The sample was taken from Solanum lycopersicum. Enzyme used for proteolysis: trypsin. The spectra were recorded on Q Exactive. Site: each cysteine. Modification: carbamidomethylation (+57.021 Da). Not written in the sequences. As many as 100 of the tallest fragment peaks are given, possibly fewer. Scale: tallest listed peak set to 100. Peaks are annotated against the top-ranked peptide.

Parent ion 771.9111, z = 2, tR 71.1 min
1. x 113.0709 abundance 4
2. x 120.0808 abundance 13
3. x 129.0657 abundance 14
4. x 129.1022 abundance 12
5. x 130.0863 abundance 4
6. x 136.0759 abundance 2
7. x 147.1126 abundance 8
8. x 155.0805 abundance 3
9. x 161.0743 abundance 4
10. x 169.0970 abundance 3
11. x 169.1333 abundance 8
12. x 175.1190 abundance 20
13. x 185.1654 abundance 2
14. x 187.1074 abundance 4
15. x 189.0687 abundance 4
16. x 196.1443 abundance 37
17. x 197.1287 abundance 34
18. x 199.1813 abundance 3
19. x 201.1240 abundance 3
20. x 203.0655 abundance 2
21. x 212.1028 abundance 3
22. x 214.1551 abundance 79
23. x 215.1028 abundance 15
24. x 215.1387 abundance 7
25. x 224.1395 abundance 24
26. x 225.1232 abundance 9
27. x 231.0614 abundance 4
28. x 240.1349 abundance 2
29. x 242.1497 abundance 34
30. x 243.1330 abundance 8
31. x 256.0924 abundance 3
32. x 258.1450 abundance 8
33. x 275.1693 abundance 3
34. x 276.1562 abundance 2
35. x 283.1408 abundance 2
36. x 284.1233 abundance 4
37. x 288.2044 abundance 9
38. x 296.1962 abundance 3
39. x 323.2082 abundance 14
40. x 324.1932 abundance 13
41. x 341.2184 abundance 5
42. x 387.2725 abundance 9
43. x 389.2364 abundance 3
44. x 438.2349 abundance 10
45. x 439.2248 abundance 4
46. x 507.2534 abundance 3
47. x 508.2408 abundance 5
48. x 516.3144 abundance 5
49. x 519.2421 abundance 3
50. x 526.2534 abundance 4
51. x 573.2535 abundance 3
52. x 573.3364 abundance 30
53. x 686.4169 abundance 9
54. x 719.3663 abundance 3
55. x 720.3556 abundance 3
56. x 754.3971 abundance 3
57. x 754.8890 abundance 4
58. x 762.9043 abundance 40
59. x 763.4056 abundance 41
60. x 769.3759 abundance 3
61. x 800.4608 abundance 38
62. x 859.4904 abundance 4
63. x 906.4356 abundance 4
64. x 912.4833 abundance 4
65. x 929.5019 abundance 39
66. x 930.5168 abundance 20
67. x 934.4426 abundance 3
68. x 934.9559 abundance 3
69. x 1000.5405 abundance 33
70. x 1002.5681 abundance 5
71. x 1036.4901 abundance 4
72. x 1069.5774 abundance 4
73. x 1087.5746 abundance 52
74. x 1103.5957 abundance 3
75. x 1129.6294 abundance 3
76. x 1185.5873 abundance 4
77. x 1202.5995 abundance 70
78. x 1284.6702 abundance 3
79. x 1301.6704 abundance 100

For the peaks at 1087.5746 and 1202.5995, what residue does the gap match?
The spacing comes out at 115.0249. That corresponds to aspartate (D), residue mass 115.0269.

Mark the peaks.
y1 +R 175.1190, y2 +L 288.2044, y3 +V 387.2725, y4 +E 516.3144, y5 +G 573.3364, y6 +L 686.4169, y7 +N 800.4608, y8 +E 929.5019, y9 +A 1000.5405, y10 +S 1087.5746, y11 +D 1202.5995, y12 +V 1301.6704, b2 +QI 242.1497, b3 +V 341.2184, y8-NH3 912.4833, b2-H2O 224.1395, b2-NH3 225.1232, b3-H2O 323.2082, b3-NH3 324.1932, b4-H2O 438.2349, b5-NH3 526.2534, a2 214.1551, p-H2O++ 762.9043, internal VD-CO 187.1074, internal DS 203.0655, internal VD 215.1028, p-H2O++ iso1 763.4056

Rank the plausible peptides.
1. QIVDSAENLGEVLR (confidence 0.99)